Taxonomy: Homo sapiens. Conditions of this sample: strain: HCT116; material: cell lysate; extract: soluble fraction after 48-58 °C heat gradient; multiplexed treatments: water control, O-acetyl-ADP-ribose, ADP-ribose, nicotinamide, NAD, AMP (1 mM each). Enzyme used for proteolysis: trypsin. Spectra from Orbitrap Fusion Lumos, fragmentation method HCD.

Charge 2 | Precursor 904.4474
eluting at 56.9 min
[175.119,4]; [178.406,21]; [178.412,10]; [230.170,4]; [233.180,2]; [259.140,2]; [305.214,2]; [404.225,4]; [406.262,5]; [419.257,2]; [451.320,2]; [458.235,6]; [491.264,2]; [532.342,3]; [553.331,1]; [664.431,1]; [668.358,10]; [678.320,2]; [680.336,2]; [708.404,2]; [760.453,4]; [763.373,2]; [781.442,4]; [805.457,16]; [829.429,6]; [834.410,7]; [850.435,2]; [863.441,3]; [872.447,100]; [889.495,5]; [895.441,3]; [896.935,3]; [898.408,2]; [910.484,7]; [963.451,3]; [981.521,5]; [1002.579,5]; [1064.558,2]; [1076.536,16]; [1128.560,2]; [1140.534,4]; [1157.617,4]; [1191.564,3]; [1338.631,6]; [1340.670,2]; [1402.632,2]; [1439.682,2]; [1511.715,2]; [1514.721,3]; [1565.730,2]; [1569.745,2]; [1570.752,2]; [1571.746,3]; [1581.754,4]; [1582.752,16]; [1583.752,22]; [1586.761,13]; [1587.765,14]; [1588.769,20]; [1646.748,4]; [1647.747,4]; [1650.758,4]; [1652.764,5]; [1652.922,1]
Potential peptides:
* [TMTpro]-TFDLEAM[Oxidation]FEQTR, probability 0.90
Mods: a TMTpro tag on the N-terminus and oxidation on M7
Calculated mass: 1806.8783 Da
Backbone bonds with an ion: 9 of 11
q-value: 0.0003
Organism: Homo sapiens
Observed mass: 1806.880 Da
Residues the ladder does not order: F8-E9, Q10-T11
Matched peaks: 175.119 = y_1 | 404.225 = y_3 | 680.336 = y_5 | 898.408 = y_7 | 1140.534 = y_9 | 1402.632 = y_11 | 406.262 = b_1 | 553.331 = b_2 | 668.358 = b_3 | 781.442 = b_4 | 910.484 = b_5 | 981.521 = b_6 | 1128.560 = b_7 | 259.140 = y_2-NH3 | 763.373 = y_6-CH4SO | 834.410 = y_7-CH4SO | 963.451 = y_8-CH4SO | 1076.536 = y_9-CH4SO | 1191.564 = y_10-CH4SO | 1338.631 = y_11-CH4SO | 1064.558 = b_7-CH4SO | 1340.670 = b_9-CH4SO | 1514.721 = b_10-H2O | 872.447 = parent-CH4SO++ | 895.441 = parent-H2O++ | 305.214 = cleaved tag